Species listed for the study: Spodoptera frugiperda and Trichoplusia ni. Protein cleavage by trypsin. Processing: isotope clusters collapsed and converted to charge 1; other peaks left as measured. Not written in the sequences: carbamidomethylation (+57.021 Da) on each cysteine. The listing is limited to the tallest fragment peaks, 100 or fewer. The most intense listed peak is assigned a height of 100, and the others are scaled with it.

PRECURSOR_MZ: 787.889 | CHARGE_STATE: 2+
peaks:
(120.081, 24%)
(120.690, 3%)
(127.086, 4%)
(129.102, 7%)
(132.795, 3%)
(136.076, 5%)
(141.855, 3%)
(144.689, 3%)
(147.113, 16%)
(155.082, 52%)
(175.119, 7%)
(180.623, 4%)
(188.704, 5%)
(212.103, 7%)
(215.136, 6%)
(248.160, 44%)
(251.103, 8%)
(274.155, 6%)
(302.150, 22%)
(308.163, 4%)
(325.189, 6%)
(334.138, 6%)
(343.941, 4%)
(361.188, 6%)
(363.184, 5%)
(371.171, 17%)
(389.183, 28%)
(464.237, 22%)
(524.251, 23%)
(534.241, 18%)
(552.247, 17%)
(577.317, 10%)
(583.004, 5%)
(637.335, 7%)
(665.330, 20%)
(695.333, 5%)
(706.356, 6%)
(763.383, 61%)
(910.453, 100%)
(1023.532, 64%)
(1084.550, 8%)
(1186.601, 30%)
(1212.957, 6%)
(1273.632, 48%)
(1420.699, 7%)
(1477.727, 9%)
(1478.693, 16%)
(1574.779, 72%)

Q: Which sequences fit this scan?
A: PGFSYLFGELTDTK
Match probability: 0.99

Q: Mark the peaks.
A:
120.081	F immonium
127.086	a2
129.102	y1-H2O
136.076	Y immonium
147.113	y1
155.082	b2
248.160	y2
251.103	int. SY
274.155	a3
302.150	b3
334.138	int. FGE
361.188	a4
363.184	y3
371.171	b4-H2O
389.183	b4
464.237	y4
524.251	a5
534.241	b5-H2O
552.247	b5
577.317	y5
637.335	a6
665.330	b6
706.356	y6
763.383	y7
910.453	y8
1023.532	y9
1186.601	y10
1273.632	y11
1420.699	y12
1477.727	y13
1574.779	precursor

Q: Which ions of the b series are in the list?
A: b2, b3, b4, b5 and b6.